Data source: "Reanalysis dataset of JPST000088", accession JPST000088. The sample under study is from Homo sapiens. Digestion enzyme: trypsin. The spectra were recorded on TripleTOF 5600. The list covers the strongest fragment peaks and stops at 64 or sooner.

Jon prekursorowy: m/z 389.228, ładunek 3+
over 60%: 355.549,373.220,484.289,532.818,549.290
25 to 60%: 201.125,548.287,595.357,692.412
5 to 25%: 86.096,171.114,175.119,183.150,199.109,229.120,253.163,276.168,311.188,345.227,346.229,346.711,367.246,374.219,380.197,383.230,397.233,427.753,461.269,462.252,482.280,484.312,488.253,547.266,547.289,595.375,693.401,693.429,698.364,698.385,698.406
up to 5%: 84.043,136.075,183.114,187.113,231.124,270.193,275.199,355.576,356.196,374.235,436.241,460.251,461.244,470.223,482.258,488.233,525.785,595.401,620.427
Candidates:
  TPLRPLDPTR: 99%
Mods: none
Formula: C51H88N16O15
Cleavages seen: 8 of 9
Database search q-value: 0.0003
Order taken from the database: P5-L6
Fragment annotation:
* 373.220 = y3
* 532.818 = y9 2+
* 484.289 = y8 2+
* 355.549 = y9 3+
* 692.412 = int. PLRPLD
* 427.753 = y7 2+
* 175.119 = y1
* 698.385 = y6
* 397.233 = b7 2+
* 199.109 = b2
* 171.114 = a2
* 367.246 = int. PLR
* 488.253 = y4
* 86.096 = L/I immonium
* 276.168 = y2
* 383.230 = parent-H2O 3+
* 356.196 = y3-NH3
* 187.113 = y3 2+